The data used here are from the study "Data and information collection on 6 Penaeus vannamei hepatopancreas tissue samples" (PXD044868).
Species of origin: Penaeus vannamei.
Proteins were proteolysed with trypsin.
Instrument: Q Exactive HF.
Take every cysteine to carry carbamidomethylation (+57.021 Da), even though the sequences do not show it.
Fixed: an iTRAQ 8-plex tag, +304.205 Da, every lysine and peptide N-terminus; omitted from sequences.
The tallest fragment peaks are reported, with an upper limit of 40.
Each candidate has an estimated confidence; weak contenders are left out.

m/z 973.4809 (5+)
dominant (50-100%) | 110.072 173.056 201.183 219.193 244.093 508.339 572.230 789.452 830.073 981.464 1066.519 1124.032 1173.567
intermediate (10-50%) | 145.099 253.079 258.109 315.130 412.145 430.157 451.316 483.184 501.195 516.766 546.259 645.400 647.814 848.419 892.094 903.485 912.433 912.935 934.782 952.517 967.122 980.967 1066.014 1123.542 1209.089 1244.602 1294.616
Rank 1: GNEQGLDFDLVVAVTDGRADAAVDGLHENTEFNHYGSHGK
Certainty: 90%
Molecular formula: C196[13C]14H320N60[15N]2O71; Theoretical neutral mass: 4862.3746 Da; Matched intensity: 42%; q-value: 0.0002; Residues the ladder does not order: G1-L6, D7-V23, G25-L26, E28-H34, G36-S37
Peak identities: 110.072 immonium H; 258.109 int(ADA); 315.130 int(EQG); 451.316 y1; 508.339 y2; 645.400 y3; 789.452 y5; 903.485 b6; 912.433 y13^2; 912.935 y13^2 iso1; 952.517 y6; 980.967 y14^2; 981.464 y14^2 iso1; 1066.014 y16^2; 1066.519 y16^2 iso1; 1123.542 y17^2